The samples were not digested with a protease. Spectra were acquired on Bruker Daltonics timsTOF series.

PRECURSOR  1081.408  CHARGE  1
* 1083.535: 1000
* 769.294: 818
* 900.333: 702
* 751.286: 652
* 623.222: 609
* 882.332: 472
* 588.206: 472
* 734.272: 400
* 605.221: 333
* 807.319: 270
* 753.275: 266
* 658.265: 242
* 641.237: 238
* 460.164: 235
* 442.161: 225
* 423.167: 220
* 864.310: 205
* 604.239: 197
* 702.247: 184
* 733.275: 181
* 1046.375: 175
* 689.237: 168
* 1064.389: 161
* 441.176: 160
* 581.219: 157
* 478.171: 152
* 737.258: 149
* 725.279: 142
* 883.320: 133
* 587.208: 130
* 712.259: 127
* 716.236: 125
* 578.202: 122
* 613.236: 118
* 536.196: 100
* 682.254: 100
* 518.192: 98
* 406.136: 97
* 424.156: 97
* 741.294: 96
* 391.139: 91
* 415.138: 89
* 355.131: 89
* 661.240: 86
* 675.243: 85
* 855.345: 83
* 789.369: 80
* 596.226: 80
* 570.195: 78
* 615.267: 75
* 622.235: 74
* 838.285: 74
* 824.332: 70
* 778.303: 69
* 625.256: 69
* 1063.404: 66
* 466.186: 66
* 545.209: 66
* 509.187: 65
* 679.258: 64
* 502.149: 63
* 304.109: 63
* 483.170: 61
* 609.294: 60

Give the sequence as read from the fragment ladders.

The precursor is at m/z 1081.408, its charge is 1+, and its neutral mass is 1080.401 Da.

y series, C-terminal residue first, counted from water plus a proton (19.018):
y ion 441.176: +422.158 = an unread stretch
y ion 604.239: +163.063 = Y
y ion 778.303: +174.064 = perhaps A + C, or S + S (order unknown)
Subtract the last y ion from the whole peptide (MH+): 303.10 = an unread stretch

b-ion series, N-terminus onward, starting at 1.007 (a proton):
b ion 304.109: +303.102 = an unread stretch
b ion 391.139: +87.030 = S
b ion 478.171: +87.032 = S
b ion 641.237: +163.066 = Y
b ion 769.294: +128.057 = Q
b ion 900.333: +131.039 = M
Gap from the last b ion to MH+ - H2O: 163.06 = Y

Reading, N- to C-terminus: (303.102 Da)SSYQMY (unresolved stretches are given as masses).

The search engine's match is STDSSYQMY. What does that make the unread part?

303.102 Da is STD, whose residues add up to 303.107.
Total: 1080.407 Da calculated, 1080.401 Da from the precursor.

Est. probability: 99%
Fragment matches: 441.18: y3, 604.24: y4, 778.30: y6, 304.11: b3, 391.14: b4, 478.17: b5, 641.24: b6, 769.29: b7, 900.33: b8, 423.17: y3-18, 587.21: y4-17, 460.16: b5-18, 623.22: b6-18, 751.29: b7-18, 613.24: a6, 741.29: a7, 1063.40: precursor-18, 1064.39: precursor-17, 466.19: int(SSYQ)